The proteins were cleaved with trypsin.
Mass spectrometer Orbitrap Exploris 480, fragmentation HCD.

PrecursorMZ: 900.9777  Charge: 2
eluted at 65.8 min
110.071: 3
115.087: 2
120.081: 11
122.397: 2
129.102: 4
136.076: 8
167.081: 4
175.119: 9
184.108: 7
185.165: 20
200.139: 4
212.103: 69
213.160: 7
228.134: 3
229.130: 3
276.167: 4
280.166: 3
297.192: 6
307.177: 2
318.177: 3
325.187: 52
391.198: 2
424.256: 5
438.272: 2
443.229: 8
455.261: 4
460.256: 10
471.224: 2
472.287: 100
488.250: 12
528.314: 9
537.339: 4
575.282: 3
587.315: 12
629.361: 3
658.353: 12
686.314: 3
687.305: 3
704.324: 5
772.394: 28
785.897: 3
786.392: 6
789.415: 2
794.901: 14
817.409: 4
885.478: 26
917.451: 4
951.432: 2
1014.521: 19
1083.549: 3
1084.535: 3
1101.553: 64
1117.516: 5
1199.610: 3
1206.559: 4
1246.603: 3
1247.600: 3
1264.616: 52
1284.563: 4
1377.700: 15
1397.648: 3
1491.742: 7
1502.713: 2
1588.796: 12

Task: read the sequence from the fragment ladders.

The precursor at m/z 900.9777 with charge 2+ has a neutral mass of 1799.941 Da.

The y ions, taken from the C-terminus, build up from water plus a proton (19.018):
y1 175.119: +156.101 = R
y2 276.167: +101.048 = T
y4 472.287: +196.120 = possibly P + V
y5 587.315: +115.028 = D
y6 658.353: +71.038 = A
y7 772.394: +114.041 = N
y8 885.478: +113.084 = L/I
y9 1014.521: +129.043 = E
y10 1101.553: +87.032 = S
y11 1264.616: +163.063 = Y
y12 1377.700: +113.084 = L/I
y13 1491.742: +114.042 = N
y14 1588.796: +97.054 = P
Remainder from the last y ion to MH+: 212.15 = possibly L/I + V

The b ions, taken from the N-terminus, build up from a proton (1.007):
b2 213.160: +212.153 = possibly L/I + V
b4 424.256: +211.096 = possibly N + P
b5 537.339: +113.083 = L/I

That gives <212.153>PNLYSELNAD<196.120>TR; these steps do not settle the rest. Mass does not tell L from I, so L stands for either.

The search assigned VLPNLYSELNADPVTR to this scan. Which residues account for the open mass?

VL accounts for the 212.153 gap (calc. 212.152).
PV accounts for the 196.120 gap (calc. 196.121).
Calculated mass 1799.942 Da; observed 1799.941 Da.

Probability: 99%
Marked peaks: 136.08 immonium Y, 175.12 y(1), 184.11 internal PN-CO, 185.17 a(2), 200.14 internal NL-CO, 212.10 internal PN, 213.16 b(2), 228.13 internal NL, 276.17 y(2), 325.19 internal LPN, 391.20 internal NLY, 424.26 b(4), 438.27 internal LPNL, 455.26 y(4)-NH3, 472.29 y(4), 488.25 internal PNLY, 537.34 b(5), 575.28 internal PNLYS, 587.32 y(5), 658.35 y(6), 704.32 internal PNLYSE, 772.39 y(7), 785.90 y(14)-H2O++, 786.39 y(14)-NH3++, 794.90 y(14)++, 885.48 y(8), 1014.52 y(9), 1083.55 y(10)-H2O, 1084.54 y(10)-NH3, 1101.55 y(10), 1246.60 y(11)-H2O, 1247.60 y(11)-NH3, 1264.62 y(11), 1377.70 y(12), 1491.74 y(13), 1588.80 y(14)
Probable co-eluting peptide: DAFPNDHPLYGGLVGTMC[Carbamidomethyl]QTPLGNK [z=3] - 318.18 y(3), 528.31 y(5), 629.36 y(6), 917.45 y(8), 1206.56 y(11), 1284.56 b(12), 1397.65 b(13)